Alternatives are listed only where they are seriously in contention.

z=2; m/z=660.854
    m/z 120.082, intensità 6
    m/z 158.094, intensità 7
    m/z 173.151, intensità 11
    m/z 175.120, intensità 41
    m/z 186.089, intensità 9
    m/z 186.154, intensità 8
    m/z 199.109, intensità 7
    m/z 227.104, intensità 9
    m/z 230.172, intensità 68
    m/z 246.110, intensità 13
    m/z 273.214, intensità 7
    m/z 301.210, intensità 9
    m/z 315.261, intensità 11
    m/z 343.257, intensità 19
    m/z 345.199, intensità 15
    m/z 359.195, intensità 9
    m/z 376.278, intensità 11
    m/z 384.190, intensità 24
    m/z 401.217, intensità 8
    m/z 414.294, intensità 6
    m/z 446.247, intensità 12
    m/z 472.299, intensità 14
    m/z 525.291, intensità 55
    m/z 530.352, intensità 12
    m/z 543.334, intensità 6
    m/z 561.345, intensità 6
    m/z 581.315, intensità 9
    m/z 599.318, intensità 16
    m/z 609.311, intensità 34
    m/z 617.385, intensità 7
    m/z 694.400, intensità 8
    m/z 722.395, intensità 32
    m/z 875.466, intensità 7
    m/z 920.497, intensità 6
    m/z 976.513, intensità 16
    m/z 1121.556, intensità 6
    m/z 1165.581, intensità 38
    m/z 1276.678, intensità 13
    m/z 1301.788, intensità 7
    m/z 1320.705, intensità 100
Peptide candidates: {"[+229.1629]-DTYIPTPER": "99%"}
Modifications: a TMT 6/10/11-plex tag on the N-terminus; Intensity explained: 57%; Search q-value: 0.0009; Source protein: Elongation factor Tu (tuf1, Q0K5Z9); Neutral mass: 1319.693 Da; Peptide ends: one end was not made by the enzyme
What each peak is: y1-NH3 158.094 | y1 175.120 | cleaved tag 230.172 | b1 345.199 | y3-NH3 384.190 | y3 401.217 | b2 446.247 | a3 581.315 | y5 599.318 | b3 609.311 | a4 694.400 | b4 722.395 | y7 875.466 | b6 920.497 | y8 976.513 | precursor 1320.705

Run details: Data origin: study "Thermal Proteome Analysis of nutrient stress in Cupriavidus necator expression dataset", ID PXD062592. Sampled organism(s): Cupriavidus necator H16. Conditions of this sample: strain: H16; material: cells. Digestion protease: trypsin. Instrument of acquisition: Q Exactive. Peaks come from MaxQuant's processed lists, in which most multiply charged fragments are given as 1+.